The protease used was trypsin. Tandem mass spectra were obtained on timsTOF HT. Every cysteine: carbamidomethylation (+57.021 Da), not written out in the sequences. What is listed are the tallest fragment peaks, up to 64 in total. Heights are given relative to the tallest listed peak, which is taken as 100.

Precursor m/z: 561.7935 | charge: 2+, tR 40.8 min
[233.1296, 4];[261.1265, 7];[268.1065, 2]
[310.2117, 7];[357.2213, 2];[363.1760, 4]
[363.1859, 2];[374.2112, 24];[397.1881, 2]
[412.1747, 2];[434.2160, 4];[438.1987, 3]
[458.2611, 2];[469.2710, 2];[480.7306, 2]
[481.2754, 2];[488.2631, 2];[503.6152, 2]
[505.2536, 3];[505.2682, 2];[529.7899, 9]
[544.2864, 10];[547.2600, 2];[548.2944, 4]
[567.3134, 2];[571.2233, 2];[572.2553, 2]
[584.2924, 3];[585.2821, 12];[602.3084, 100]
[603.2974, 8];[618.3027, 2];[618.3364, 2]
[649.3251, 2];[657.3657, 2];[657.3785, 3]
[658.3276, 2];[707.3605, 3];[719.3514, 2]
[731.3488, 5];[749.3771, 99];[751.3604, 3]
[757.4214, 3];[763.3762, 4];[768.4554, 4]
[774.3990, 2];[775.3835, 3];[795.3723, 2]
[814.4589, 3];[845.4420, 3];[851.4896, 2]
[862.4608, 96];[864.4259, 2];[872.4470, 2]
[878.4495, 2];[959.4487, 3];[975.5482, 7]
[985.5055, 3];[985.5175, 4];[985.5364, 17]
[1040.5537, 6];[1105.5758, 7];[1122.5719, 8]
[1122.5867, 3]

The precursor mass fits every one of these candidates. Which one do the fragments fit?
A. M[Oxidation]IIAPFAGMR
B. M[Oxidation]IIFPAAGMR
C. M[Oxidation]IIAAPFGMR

Choice B, M[Oxidation]IIFPAAGMR.

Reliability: 99%
Marked peaks: 233.13: a2+ | 261.13: b2+ | 310.21: b3-CH4SO+ | 363.18: y3+ | 374.21: b3+ | 434.22: y4+ | 505.25: y5+ | 585.28: y6-NH3+ | 602.31: y6+ | 618.34: b5+ | 749.38: y7+ | 845.44: y8-NH3+ | 862.46: y8+ | 975.55: y9+ | 1122.59: parent+